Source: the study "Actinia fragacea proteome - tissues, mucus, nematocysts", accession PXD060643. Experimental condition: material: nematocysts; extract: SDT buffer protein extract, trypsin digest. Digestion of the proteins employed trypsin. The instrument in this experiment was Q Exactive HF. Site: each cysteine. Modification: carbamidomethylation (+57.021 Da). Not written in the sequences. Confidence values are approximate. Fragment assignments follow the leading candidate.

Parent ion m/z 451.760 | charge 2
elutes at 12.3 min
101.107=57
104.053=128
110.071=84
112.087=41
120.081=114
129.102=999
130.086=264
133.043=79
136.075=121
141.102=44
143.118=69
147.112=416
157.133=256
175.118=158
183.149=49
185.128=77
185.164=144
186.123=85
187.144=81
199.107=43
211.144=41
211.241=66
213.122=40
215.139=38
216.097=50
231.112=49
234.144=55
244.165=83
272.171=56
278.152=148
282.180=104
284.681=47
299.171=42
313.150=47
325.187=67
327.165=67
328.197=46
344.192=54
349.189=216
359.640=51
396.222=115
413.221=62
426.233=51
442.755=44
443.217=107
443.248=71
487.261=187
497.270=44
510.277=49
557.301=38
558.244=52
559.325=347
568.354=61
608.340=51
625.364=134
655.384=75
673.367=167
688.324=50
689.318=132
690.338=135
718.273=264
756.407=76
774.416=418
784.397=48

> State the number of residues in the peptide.
The peptide has 8 residues.

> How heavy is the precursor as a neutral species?
Using (m/z − 1.00728) × 2, the mass is 901.505 Da.

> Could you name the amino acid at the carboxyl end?
Lysine (K).

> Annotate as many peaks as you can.
147.112: y1, 278.152: y2, 349.189: y3, 559.325: y5, 673.367: y6, 774.416: y7, 344.192: b3, 625.364: b6, 756.407: b7, 129.102: y1-H2O, 130.086: y1-NH3, 213.122: b2-NH3, 327.165: b3-NH3, 608.340: b6-NH3, 101.107: a1, 442.755: parent-H2O++, 443.248: parent-NH3++, 282.180: int PIA, 313.150: int TNP, 325.187: int NPI, 396.222: int NPIA, 413.221: int PIAM, 426.233: int TNPI, 104.053: imm. M

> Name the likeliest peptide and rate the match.
KTNPIAMK (very high)